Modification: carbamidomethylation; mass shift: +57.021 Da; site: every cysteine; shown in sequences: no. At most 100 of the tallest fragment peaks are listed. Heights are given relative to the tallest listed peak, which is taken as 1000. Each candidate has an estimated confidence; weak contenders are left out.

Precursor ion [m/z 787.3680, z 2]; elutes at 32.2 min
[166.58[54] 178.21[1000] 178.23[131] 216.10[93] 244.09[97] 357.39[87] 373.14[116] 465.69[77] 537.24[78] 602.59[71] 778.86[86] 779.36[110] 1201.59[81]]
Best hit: NEEATK(gg)HLECTK
Posterior probability: 0.90
Modified residues: a diglycine remnant of ubiquitin on K6
Elemental formula: C63H104N20O25S
Precursor error: +0.8 ppm
Intensity explained: 32%
Bond coverage: 3 of 11
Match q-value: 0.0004
Species: Homo sapiens
Order not shown by the fragments: N1-E2, A4-L8, E9-K12
Fragment ions:
- 216.10: a2+
- 244.09: b2+
- 373.14: b3+
- 537.24: y4+
- 778.86: precursor-NH3++
- 779.36: precursor-NH3++ 13C
- 1201.59: y9+

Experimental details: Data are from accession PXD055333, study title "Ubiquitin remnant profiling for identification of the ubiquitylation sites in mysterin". Sample from Homo sapiens. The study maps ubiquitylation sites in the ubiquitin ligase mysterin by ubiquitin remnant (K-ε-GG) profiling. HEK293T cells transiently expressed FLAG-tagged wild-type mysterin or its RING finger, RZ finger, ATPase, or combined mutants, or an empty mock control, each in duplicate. Protease: trypsin. MS/MS on Orbitrap Fusion Lumos, fragmentation by HCD.